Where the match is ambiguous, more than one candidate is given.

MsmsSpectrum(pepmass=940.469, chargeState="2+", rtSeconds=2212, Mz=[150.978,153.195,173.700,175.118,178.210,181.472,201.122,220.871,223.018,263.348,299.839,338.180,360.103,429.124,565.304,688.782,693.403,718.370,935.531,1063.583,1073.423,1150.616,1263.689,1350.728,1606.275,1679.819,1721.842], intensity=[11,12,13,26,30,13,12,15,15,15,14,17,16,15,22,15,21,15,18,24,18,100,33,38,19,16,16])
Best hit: GIDDESISQELKNIYR
Match confidence: near certain
Mods: none
Molecular formula: C80H130N22O30
Calculated mass: 1878.9323 Da
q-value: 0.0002
Stretches of unproven order: G1-E5, E10-L11, N13-I14
Labelled peaks:
175.118  y1
201.122  internal SI
338.180  y2
360.103  internal DDE
565.304  y4
693.403  y5
935.531  y7
1063.583  y8
1150.616  y9
1263.689  y10
1350.728  y11

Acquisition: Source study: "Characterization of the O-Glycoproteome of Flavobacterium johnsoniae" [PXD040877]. The analysed material came from Flavobacterium johnsoniae UW101. Sample conditions: strain: UW101; material: soluble fraction; extract: SDS-PAGE gel bands, trypsin digest. Digestion protease: trypsin. MS instrument: Orbitrap Fusion Lumos.